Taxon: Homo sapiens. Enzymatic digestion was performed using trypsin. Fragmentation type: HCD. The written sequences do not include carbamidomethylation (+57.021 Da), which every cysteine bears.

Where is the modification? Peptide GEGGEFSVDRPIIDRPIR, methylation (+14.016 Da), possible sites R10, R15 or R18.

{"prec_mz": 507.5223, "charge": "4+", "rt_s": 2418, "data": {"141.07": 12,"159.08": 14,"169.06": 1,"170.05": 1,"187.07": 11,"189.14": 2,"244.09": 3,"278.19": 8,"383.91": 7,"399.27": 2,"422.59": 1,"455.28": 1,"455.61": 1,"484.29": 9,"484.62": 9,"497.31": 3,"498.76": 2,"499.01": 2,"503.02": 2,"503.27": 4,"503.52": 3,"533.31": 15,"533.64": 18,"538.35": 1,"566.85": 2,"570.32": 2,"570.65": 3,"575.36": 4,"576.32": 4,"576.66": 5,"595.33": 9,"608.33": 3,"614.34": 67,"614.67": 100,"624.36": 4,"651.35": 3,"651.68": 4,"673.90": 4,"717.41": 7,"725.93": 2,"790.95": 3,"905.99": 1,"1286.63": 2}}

R18 accounts for y1 at 189.14 and y3 at 399.27, which R15 cannot do. R18 accounts for y4^2+ at 278.19, y3 at 399.27 and y8^2+ at 497.31, which R10 cannot do. R18 bears the modification, and the peptide is GEGGEFSVDRPIIDRPIR(+14.02).

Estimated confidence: 90%
Close rivals: GEGGEFSVDRPIIDR(+14.02)PIR (confidence 10%)
Ion assignments (top candidate): y1 (189.14) | y3 (399.27) | y4^2+ (278.19) | y8^2+ (497.31) | y9^2+ (575.36) | y9^3+ (383.91) | y11^3+ (455.28) | y12^2+ (725.93) | y12^3+ (484.29) | y13^3+ (533.31) | y15^3+ (595.33) | y16^3+ (614.34) | b2 (187.07) | b3 (244.09) | y4-17 (538.35) | y9-17^2+ (566.85) | y10-17^2+ (624.36) | y11-17^2+ (673.90) | y12-17^2+ (717.41) | y13-17^2+ (790.95) | b2-18 (169.06) | a2 (159.08) | precursor-18^4+ (503.02) | y11^3+ 13C (455.61) | y12^3+ 13C (484.62) | precursor-18^4+ 13C (503.27) | precursor-18^4+ 13C2 (503.52) | y13^3+ 13C (533.64) | y16^3+ 13C (614.67)